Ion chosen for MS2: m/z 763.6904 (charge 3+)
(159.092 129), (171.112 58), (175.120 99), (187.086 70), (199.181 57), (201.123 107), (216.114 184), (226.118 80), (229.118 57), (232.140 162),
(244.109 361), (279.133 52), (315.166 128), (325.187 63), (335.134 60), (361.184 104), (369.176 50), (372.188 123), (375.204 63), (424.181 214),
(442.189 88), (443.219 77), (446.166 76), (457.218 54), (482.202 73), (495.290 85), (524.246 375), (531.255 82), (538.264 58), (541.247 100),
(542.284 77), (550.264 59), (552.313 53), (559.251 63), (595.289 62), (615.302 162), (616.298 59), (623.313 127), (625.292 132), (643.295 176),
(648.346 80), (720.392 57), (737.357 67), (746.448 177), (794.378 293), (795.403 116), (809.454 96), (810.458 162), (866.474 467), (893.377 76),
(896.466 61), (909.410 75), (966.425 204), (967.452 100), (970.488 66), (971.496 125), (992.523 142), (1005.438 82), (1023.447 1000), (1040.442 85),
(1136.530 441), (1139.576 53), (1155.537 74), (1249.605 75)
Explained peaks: 175.120 y1, 232.140 y2, 361.184 y3, 524.246 y4, 623.313 y5, 737.357 y6, 794.378 y7, 909.410 y8, 966.425 y9, 1023.447 y10, 1136.530 y11, 1249.605 y12, 244.109 b2, 446.166 b4, 559.251 b5, 893.377 b8, 1040.442 b9, 1005.438 y10-H2O, 216.114 a2, 531.255 a5, 171.112 internal-IG, 201.123 internal-DI-CO, 229.118 internal-DI, 335.134 internal-GYN, 375.204 internal-NFL, 482.202 internal-GYNF, 538.264 internal-YNFL, 159.092 immonium W
Best hit: GWSDIGYNFLIGGDGNVYEGR, 99%
Chemical formula: C103H145N27O33 | Calculated mass: 2288.0498 Da | Mass error: -0.2 ppm | Share of listed intensity explained: 55% | Backbone bonds with an ion: 16 of 20 | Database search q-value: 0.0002 | Protein's organism: Psylliodes chrysocephalus | Precursor neutral mass: 2288.049 Da | Stretches of unproven order: G1-W2, S3-D4, G6-N8

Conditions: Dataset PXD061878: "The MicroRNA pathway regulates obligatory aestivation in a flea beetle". The sample comes from Psylliodes chrysocephalus. Sample conditions: material: whole body, adult females (pool of 4). The proteins underwent trypsin digestion. Instrument used: Q Exactive. Fragmentation used: HCD.